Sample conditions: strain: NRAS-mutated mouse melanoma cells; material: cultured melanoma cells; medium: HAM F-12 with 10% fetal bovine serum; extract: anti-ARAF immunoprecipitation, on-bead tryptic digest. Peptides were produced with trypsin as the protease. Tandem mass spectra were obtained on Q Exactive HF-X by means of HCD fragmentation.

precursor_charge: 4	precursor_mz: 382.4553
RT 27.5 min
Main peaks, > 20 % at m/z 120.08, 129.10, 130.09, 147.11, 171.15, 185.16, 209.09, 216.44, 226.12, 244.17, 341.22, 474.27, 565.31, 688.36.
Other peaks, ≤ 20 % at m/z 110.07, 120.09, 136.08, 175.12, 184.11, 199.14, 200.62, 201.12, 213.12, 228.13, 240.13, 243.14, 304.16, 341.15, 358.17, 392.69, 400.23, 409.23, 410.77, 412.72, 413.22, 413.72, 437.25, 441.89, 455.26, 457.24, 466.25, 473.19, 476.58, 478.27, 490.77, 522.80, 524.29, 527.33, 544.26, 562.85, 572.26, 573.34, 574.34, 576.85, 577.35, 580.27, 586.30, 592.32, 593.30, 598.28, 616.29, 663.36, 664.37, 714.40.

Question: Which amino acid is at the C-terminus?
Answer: Lysine, written K.

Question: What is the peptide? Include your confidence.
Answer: VNKDDIQKMNPPK
Reliability: 99%
Other contenders: none in contention

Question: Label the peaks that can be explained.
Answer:
129.10  y1-H2O+
130.09  y1-NH3+
147.11  y1+
228.13  y4++
244.17  y2+
341.22  y3+
358.17  internal-NKD
413.22  y7-NH3++
437.25  y4-H2O+
455.26  y4+
457.24  b4+
473.19  internal-NKDD
476.58  y12+++
478.27  y8++
572.26  b5+
586.30  y5+
593.30  y10++
714.40  y6+